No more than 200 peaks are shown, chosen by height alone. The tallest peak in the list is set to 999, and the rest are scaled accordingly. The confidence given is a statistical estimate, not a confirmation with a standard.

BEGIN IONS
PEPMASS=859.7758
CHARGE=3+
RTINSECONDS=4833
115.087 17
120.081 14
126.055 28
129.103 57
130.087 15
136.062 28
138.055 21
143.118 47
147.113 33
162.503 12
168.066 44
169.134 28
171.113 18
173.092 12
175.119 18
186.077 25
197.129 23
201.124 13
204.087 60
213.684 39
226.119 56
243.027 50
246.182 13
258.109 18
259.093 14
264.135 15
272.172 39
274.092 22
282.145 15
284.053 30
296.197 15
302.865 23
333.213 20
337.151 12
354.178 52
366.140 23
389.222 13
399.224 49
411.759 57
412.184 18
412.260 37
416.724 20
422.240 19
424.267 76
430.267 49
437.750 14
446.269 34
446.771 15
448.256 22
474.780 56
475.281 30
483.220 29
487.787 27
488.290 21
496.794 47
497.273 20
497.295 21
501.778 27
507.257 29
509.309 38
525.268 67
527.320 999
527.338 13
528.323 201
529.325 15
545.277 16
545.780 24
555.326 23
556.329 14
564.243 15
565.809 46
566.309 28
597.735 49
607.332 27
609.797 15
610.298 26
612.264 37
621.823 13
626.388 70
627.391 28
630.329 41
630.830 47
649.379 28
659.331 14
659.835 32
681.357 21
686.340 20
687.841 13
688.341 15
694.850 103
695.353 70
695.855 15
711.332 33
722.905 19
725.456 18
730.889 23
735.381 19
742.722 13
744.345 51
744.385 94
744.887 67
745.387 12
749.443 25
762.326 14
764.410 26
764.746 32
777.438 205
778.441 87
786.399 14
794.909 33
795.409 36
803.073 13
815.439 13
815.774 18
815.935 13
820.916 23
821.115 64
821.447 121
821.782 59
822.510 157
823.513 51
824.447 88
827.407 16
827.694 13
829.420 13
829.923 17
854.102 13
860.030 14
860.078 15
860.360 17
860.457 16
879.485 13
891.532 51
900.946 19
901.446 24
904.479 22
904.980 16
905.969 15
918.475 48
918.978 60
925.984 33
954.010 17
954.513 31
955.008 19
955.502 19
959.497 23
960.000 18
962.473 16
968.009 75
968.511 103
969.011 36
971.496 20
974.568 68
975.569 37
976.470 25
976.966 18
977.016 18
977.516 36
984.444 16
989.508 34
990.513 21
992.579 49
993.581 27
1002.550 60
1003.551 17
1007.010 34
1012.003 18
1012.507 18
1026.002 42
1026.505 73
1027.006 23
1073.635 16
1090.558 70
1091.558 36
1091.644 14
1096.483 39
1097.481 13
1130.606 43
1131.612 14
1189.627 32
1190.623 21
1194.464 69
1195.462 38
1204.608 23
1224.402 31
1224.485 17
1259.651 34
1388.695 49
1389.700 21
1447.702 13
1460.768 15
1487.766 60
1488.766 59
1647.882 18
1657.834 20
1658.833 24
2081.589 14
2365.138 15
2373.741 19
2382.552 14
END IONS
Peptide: GLPRPQQPQQEEVTS[Phospho]PVVPPSVK (confidence 99%)
PTMs: phosphorylation on S15
Elemental formula: C110H182N31O38P
Calculated mass: 2576.3000 Da
Error: +2.2 ppm
Backbone bonds with an ion: 19 of 22
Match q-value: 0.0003
Protein match: Nuclear receptor-binding protein (NRBP1, Q9UHY1)
Protein positions: 408-430
Organism: Homo sapiens
Measured neutral mass: 2576.306 Da
Order not fixed by the main ion series: G1-L2, P3-R4, P5-Q6
Fragment ions:
m/z 527.320: y5
m/z 777.438: b7
m/z 528.323: y5 isotope
m/z 822.510: y8
m/z 694.850: b12++
m/z 744.385: b13++
m/z 778.441: b7 isotope
m/z 424.267: b4
m/z 1026.505: b18++ isotope
m/z 1090.558: y10
m/z 695.353: b12++ isotope
m/z 626.388: y6
m/z 744.887: b13++ isotope
m/z 1002.550: b9
m/z 1487.766: b13
m/z 1488.766: b13 isotope
m/z 129.103: y1-H2O
m/z 411.759: y8++
m/z 226.119: internal-PQ
m/z 354.178: internal-PQQ
m/z 891.532: y9-H3PO4
m/z 823.513: y8 isotope
m/z 1388.695: b12
m/z 430.267: y4
m/z 992.579: y10-H3PO4
m/z 143.118: a2
m/z 496.794: y10-H3PO4++
m/z 630.830: b11++ isotope
m/z 565.809: b10++
m/z 1130.606: b10
m/z 1026.002: b18++
m/z 630.329: b11++
m/z 509.309: y5-H2O
m/z 412.260: y8++ isotope
m/z 612.264: internal-PQQEE
m/z 1091.558: y10 isotope
m/z 795.409: b14++ isotope
m/z 977.516: b18-H3PO4++ isotope
m/z 446.269: y9-H3PO4++
m/z 1259.651: b11
m/z 989.508: y9
m/z 711.332: internal-PQQEEV
m/z 147.113: y1
m/z 794.909: b14++
m/z 1189.627: y11
m/z 659.835: y12++
m/z 483.220: internal-PQQE
m/z 627.391: y6 isotope
m/z 169.134: internal-PV-CO
m/z 649.379: b6
m/z 566.309: b10++ isotope
m/z 501.778: b9++
m/z 993.581: y10-H3PO4 isotope
m/z 607.332: internal-PRPQQ
m/z 749.443: a7
m/z 976.470: b17++
m/z 901.446: y16++ isotope
m/z 1658.833: b15-H3PO4 isotope
m/z 545.780: y10++
m/z 1027.006: b18++ 2nd isotope
m/z 197.129: internal-PV
m/z 1389.700: b12 isotope
m/z 1190.623: y11 isotope
m/z 990.513: y9 isotope
m/z 497.295: y10-H3PO4++ isotope
m/z 333.213: y3
m/z 1657.834: b15-H3PO4
m/z 971.496: y9-H2O
m/z 686.340: b12-NH3++
m/z 735.381: b13-H2O++
m/z 900.946: y16++
m/z 976.966: b17++ isotope
m/z 258.109: internal-QE
m/z 725.456: y7
m/z 977.016: b18-H3PO4++
m/z 171.113: b2
m/z 829.923: b15-H3PO4++ isotope
m/z 1003.551: b9 isotope
m/z 282.145: internal-PPS
m/z 695.855: b12++ 2nd isotope
m/z 264.135: internal-PPS-H2O
m/z 446.771: y9-H3PO4++ isotope
m/z 130.087: y1-NH3
m/z 529.325: y5 2nd isotope
m/z 296.197: internal-PVV
m/z 259.093: internal-EE
m/z 786.399: b14-NH3++
m/z 1091.644: y11-H3PO4
m/z 1131.612: b10 isotope
m/z 437.750: b8++
m/z 803.073: y21+++
m/z 854.102: precursor-NH3+++
m/z 829.420: b15-H3PO4++
m/z 201.124: internal-VT
m/z 389.222: b7++
m/z 246.182: y2
m/z 1447.702: y13
m/z 745.387: b13++ 2nd isotope

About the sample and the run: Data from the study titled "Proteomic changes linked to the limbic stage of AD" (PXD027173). Source species: Homo sapiens. Recorded for this sample: material: brain tissue, entorhinal cortex; clinical group: Alzheimer's disease (Braak stage III-IV); extract: Fe(III)-IMAC phosphopeptide enrichment. Digestion: trypsin. Mass spectrometer Q Exactive HF, fragmentation HCD.